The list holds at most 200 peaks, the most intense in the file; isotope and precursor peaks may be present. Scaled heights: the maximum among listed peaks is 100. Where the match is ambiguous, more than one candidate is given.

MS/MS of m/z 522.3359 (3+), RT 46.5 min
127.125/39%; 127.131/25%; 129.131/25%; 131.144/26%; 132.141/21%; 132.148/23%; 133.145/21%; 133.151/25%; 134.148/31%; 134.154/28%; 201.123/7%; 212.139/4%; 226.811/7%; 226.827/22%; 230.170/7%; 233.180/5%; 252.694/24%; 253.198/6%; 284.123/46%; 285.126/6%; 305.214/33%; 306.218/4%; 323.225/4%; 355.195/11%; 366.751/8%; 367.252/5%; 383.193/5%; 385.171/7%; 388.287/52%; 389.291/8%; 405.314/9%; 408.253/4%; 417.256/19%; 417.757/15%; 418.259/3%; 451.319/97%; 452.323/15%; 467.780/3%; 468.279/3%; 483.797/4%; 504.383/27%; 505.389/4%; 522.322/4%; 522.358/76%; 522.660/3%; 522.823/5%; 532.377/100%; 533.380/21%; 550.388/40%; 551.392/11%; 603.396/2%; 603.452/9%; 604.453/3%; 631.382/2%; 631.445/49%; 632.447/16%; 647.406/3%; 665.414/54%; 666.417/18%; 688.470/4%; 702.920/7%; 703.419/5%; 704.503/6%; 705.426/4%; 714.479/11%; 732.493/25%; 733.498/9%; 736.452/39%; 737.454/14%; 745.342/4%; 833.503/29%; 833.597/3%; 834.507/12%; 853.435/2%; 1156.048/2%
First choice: K[TMTpro]VVTPADVK[TMTpro]
Conf.: strong
Formula: C59[13C]14H127N13[15N]4O19
Theoretical neutral mass: 1563.9845 Da
Cleavages seen: 7 of 8
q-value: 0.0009
Species: Bdellovibrio bacteriovorus
Observed mass: 1563.986 Da
Labelled peaks: 127.125 -> reporter ion, 127.131 -> reporter ion, 129.131 -> reporter ion, 131.144 -> reporter ion, 132.141 -> reporter ion, 132.148 -> reporter ion, 133.145 -> reporter ion, 133.151 -> reporter ion, 134.148 -> reporter ion, 134.154 -> reporter ion, 201.123 -> internal-VT, 284.123 -> internal-PAD, 285.126 -> internal-PAD iso1, 305.214 -> cleaved tag, 306.218 -> cleaved tag iso1, 366.751 -> b(4)^2+, 367.252 -> b(4)^2+ iso1, 383.193 -> internal-PADV, 385.171 -> internal-TPAD, 405.314 -> a(1), 408.253 -> y(5)-18^2+, 417.256 -> y(5)^2+, 417.757 -> y(5)^2+ iso1, 418.259 -> y(5)^2+ iso2, 451.319 -> y(1), 452.323 -> y(1) iso1, 467.780 -> y(6)^2+, 468.279 -> y(6)^2+ iso1, 504.383 -> a(2), 505.389 -> a(2) iso1, 532.377 -> b(2), 533.380 -> b(2) iso1, 550.388 -> y(2), 551.392 -> y(2) iso1, 603.452 -> a(3), 604.453 -> a(3) iso1, 631.445 -> b(3), 632.447 -> b(3) iso1, 647.406 -> y(3)-18, 665.414 -> y(3), 666.417 -> y(3) iso1, 704.503 -> a(4), 714.479 -> b(4)-18, 732.493 -> b(4), 733.498 -> b(4) iso1, 736.452 -> y(4), 737.454 -> y(4) iso1, 833.503 -> y(5), 834.507 -> y(5) iso1

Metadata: Proteins were subjected to digestion with trypsin. Acquired on Orbitrap Fusion Lumos.